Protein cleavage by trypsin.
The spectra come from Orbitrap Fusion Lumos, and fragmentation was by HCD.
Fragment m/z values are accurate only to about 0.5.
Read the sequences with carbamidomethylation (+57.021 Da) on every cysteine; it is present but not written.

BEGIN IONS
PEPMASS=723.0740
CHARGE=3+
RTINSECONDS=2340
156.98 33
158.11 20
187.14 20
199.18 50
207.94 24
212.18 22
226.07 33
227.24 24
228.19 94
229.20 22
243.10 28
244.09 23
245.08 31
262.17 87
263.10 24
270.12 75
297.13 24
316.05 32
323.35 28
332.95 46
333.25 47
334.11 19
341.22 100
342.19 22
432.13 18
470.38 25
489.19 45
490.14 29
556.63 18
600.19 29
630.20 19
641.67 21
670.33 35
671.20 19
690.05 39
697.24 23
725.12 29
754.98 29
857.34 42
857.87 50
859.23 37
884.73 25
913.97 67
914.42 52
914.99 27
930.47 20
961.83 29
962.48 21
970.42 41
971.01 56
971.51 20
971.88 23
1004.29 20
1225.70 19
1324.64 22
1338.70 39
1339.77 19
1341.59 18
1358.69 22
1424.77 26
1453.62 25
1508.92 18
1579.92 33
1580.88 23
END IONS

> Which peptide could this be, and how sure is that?
VKLINELNEREVQLGVADK
Match probability: 99%

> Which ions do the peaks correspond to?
{"b2": 228.19, "y5^2+ or y2-17": 245.08, "y2": 262.17, "b3-18": 323.35, "y3": 333.25, "b3": 341.22, "y4": 432.13, "y5": 489.19, "b11^2+": 670.33, "y18^3+": 690.05, "b6": 697.24, "y15^2+": 857.87, "y16^2+": 913.97, "y17^2+": 971.01, "b11": 1338.70, "b11 iso1": 1339.77}